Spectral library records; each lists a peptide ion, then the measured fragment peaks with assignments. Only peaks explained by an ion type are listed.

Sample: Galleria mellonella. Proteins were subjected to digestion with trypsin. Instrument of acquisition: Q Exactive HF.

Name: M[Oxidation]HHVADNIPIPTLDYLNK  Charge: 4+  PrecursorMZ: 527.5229
1) 200.140 [2.5] int. NI-CO
2) 201.124 [2.6] int. LD-CO
3) 209.140 [2.1] int. HV-CO
4) 211.144 [5.6] int. IP
5) 215.139 [2.1] int. TL
6) 221.104 [3.3] b(2)-CH4SO
7) 228.135 [2.1] int. NI
8) 229.118 [2.5] int. LD
9) 230.078 [4.1] int. DN
10) 237.135 [3.1] int. HV
11) 243.146 [2.4] y(2)-H2O
12) 244.130 [6.7] y(2)-NH3
13) 249.160 [2.8] int. YL-CO
14) 251.103 [6.9] int. DY-CO
15) 261.119 [2.5] b(4)^2
16) 261.156 [23.8] y(2)
17) 277.155 [2.1] int. YL
18) 279.098 [7.3] int. DY
19) 285.102 [8.3] b(2)
20) 294.182 [6.1] int. IPT-H2O
21) 296.637 [3.4] b(5)^2
22) 301.116 [3.3] int. ADN
23) 312.193 [2.8] int. IPT
24) 330.167 [7.9] int. TLD
25) 354.151 [14.6] b(6)^2
26) 357.213 [2.0] y(3)-NH3
27) 358.163 [5.8] b(3)-CH4SO
28) 374.241 [11.5] y(3)
29) 391.195 [2.4] int. YLN
30) 392.182 [10.4] int. LDY
31) 402.170 [3.1] b(7)-H2O^2
32) 402.660 [7.9] b(7)-NH3^2
33) 404.149 [3.2] b(3)-H2O
34) 411.172 [97.5] b(7)^2
35) 422.162 [17.2] b(3)
36) 427.220 [21.1] int. PTLD
37) 457.233 [3.4] b(4)-CH4SO
38) 458.709 [2.6] b(8)-H2O^2
39) 459.199 [4.0] b(8)-NH3^2
40) 467.715 [37.4] b(8)^2
41) 482.262 [19.7] y(8)^2
42) 493.233 [6.8] a(4)
43) 516.242 [7.6] b(9)^2
44) 521.230 [15.4] b(4)
45) 537.306 [17.8] y(4)
46) 590.284 [12.0] int. PTLDY
47) 592.269 [7.8] b(5)
48) 635.308 [2.1] y(5)-NH3
49) 643.294 [2.0] b(6)-CH4SO
50) 652.331 [21.4] y(5)
51) 703.370 [4.6] int. PTLDYL
52) 707.294 [14.4] b(6)
53) 757.338 [9.5] b(7)-CH4SO
54) 765.416 [20.7] y(6)
55) 793.337 [3.7] a(7)
56) 803.325 [3.9] b(7)-H2O
57) 804.317 [3.1] b(7)-NH3
58) 821.337 [100.0] b(7)
59) 866.463 [22.5] y(7)
60) 870.423 [8.1] b(8)-CH4SO
61) 906.425 [7.7] a(8)
62) 916.413 [3.9] b(8)-H2O
63) 917.404 [2.6] b(8)-NH3
64) 934.421 [47.2] b(8)
65) 945.507 [14.4] y(8)-H2O
66) 963.516 [41.8] y(8)
Match probability: 98%

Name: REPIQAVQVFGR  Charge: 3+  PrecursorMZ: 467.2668
1) 200.140 [6.6] int. VQ-CO
2) 211.145 [10.3] int. PI
3) 215.115 [9.0] y(2)-NH3
4) 227.103 [3.8] int. EP
5) 228.135 [12.0] int. VQ
6) 232.141 [10.8] y(2)
7) 242.150 [5.8] int. IQ
8) 248.649 [6.0] b(4)^2
9) 269.125 [4.8] b(2)-NH3
10) 286.152 [20.8] b(2)
11) 299.173 [8.2] int. QAV
12) 312.678 [30.2] b(5)^2
13) 348.196 [8.3] b(6)^2
14) 362.181 [12.1] y(3)-NH3
15) 379.210 [44.1] y(3)
16) 383.204 [22.6] b(3)
17) 415.233 [4.7] y(11)^3
18) 461.247 [3.6] y(4)-NH3
19) 478.279 [54.8] y(4)
20) 496.289 [72.4] b(4)
21) 589.313 [37.3] y(5)-NH3
22) 596.354 [9.2] a(5)
23) 606.338 [100.0] y(5)
24) 624.349 [59.8] b(5)
25) 667.390 [54.9] a(6)
26) 678.356 [5.6] b(6)-NH3
27) 695.385 [82.5] b(6)
28) 705.407 [30.4] y(6)
29) 759.415 [3.3] y(7)-NH3
30) 766.459 [20.9] a(7)
31) 776.443 [31.2] y(7)
32) 794.448 [16.4] b(7)
33) 904.499 [4.1] y(8)
34) 905.492 [6.2] b(8)-NH3
35) 922.507 [6.1] b(8)
Match probability: 99%

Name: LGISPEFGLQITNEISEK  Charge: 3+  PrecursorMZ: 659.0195
1) 258.146 [18.8] y(2)-H2O
2) 276.156 [10.8] y(2)
3) 314.136 [13.1] int. SPE
4) 345.142 [19.9] int. TNE
5) 353.219 [9.9] b(4)-H2O
6) 363.188 [60.0] y(3)
7) 371.231 [19.0] b(4)
8) 374.171 [14.5] int. PEF
9) 458.225 [19.8] int. ITNE
10) 476.277 [36.3] y(4)
11) 544.279 [9.6] int. PEFGL
12) 587.313 [10.0] y(5)-H2O
13) 597.326 [18.3] b(6)
14) 605.321 [17.3] y(5)
15) 672.334 [19.5] int. PEFGLQ
16) 702.333 [9.3] y(6)-NH3
17) 719.362 [39.3] y(6)
18) 744.392 [10.7] b(7)
19) 773.421 [10.2] a(8)
20) 783.409 [16.8] b(8)-H2O
21) 801.421 [45.0] b(8)
22) 820.405 [100.0] y(7)
23) 914.505 [10.7] b(9)
24) 933.495 [58.7] y(8)
25) 1042.558 [17.5] b(10)
26) 1044.531 [27.0] y(9)-NH3
27) 1061.548 [26.9] y(9)
28) 1231.646 [9.8] y(11)
Match probability: 99%

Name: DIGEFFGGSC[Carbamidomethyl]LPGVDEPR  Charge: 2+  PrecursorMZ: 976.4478
1) 201.124 [21.0] a(2)
2) 229.119 [15.0] b(2)
3) 249.123 [2.9] int. EF-CO
4) 255.145 [2.0] y(2)-NH3
5) 259.107 [1.4] int. EF-H2O
6) 262.120 [2.0] int. FGG
7) 267.149 [4.4] int. FF-CO
8) 272.172 [41.9] y(2)
9) 277.119 [4.9] int. EF
10) 286.140 [12.7] b(3)
11) 295.146 [2.3] int. FF
12) 300.157 [4.1] int. IGE
13) 334.141 [17.4] int. GEF
14) 369.179 [3.8] int. PGVD
15) 383.204 [4.2] y(3)-H2O
16) 387.189 [4.0] a(4)
17) 397.173 [2.4] b(4)-H2O
18) 401.215 [22.0] y(3)
19) 415.184 [12.3] b(4)
20) 418.175 [2.0] int. GSC[Carbamidomethyl]L
21) 481.206 [2.6] int. GEFF
22) 498.222 [2.7] int. PGVDE
23) 516.243 [12.9] y(4)
24) 534.257 [5.0] a(5)
25) 544.242 [2.6] b(5)-H2O
26) 562.253 [7.4] b(5)
27) 615.310 [1.7] y(5)
28) 672.336 [6.5] y(6)
29) 752.364 [4.0] y(7)-NH3
30) 769.385 [100.0] y(7)
31) 882.468 [11.2] y(8)
32) 1042.498 [14.8] y(9)
33) 1129.536 [15.0] y(10)
34) 1186.556 [19.9] y(11)
35) 1225.563 [4.0] y(12)-H2O
36) 1243.578 [62.6] y(12)
37) 1390.648 [36.3] y(13)
38) 1537.716 [13.1] y(14)
39) 1723.777 [2.5] y(16)
Match probability: 99%